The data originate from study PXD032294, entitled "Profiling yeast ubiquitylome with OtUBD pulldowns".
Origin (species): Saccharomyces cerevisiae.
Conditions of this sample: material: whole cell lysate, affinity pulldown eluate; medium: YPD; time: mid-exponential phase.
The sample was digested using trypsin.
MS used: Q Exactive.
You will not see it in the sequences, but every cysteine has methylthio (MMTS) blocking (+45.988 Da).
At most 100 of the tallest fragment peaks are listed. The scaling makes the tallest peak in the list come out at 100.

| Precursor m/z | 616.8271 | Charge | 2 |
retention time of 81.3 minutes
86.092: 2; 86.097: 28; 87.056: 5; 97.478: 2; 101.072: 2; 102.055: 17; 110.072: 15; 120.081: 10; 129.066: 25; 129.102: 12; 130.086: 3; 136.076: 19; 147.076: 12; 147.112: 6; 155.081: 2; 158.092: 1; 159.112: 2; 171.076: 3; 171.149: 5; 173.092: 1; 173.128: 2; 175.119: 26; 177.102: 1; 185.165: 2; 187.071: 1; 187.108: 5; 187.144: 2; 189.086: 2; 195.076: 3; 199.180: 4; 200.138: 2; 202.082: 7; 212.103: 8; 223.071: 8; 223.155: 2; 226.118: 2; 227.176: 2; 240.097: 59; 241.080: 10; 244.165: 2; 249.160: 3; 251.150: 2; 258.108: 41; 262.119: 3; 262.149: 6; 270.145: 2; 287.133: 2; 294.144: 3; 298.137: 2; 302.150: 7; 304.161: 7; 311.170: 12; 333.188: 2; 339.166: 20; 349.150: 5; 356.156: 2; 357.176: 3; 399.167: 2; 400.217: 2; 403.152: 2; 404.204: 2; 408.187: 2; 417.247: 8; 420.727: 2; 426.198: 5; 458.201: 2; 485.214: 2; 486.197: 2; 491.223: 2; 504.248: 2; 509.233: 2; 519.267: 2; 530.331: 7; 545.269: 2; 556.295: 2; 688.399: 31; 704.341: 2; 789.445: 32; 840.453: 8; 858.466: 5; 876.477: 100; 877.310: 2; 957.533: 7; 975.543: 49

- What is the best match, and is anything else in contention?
  EQVSTASLLER
Reliability: 0.99

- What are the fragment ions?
  876.477 is y8; 240.097 is b2-H2O; 975.543 is y9; 258.108 is b2; 789.445 is y7; 688.399 is y6; 86.097 is Imm-L/I; 175.119 is y1; 339.166 is b3-H2O; 102.055 is a1; 241.080 is b2-NH3; 417.247 is y3; 957.533 is y9-H2O; 304.161 is y2; 530.331 is y4; 426.198 is b4-H2O; 187.108 is internal VS; 858.466 is y8-H2O; 199.180 is internal LL-CO; 171.076 is internal ST-H2O; 357.176 is b3; 400.217 is y3-NH3; 227.176 is internal LL; 159.112 is internal VS-CO; 155.081 is internal TA-H2O; 287.133 is y2-NH3; 189.086 is internal ST; 101.072 is Imm-Q; 173.092 is internal TA; 158.092 is y1-NH3